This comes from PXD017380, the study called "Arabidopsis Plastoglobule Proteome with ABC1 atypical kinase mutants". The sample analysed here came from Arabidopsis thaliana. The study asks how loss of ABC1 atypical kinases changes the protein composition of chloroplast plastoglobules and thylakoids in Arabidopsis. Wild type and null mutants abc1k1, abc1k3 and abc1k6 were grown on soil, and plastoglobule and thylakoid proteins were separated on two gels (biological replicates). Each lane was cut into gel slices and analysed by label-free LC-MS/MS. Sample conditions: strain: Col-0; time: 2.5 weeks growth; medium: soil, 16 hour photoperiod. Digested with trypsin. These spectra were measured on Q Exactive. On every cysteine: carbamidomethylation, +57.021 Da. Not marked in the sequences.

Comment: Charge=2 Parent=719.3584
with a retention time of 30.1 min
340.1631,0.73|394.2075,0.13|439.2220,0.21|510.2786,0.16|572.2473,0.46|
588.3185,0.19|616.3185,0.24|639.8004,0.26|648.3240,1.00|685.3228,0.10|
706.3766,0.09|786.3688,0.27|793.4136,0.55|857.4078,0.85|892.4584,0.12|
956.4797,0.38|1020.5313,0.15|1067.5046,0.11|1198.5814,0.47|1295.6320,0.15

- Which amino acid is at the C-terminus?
  Lysine (K).

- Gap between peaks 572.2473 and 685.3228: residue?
  Taking the difference yields 113.0755, in agreement with leucine or isoleucine (L/I), residue mass 113.0841.

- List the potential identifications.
  AAPNQVATIYDM(ox)K
Reliability: very strong, 99%

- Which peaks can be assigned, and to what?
  648.3240 y11 2+
857.4078 y7
340.1631 internal-PNQ
793.4136 y7-CH4SO
1198.5814 y10
572.2473 y4
956.4797 y8
786.3688 y6
639.8004 y11-NH3 2+
616.3185 y11-CH4SO 2+
1295.6320 y11
1067.5046 y9-NH3
685.3228 y5

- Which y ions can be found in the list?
  y4, y5, y6, y7, y8, y10 and y11.

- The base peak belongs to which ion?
  m/z 648.3240, ion y11 2+, the last 11 residues (PNQVATIYDMK), charge 2+.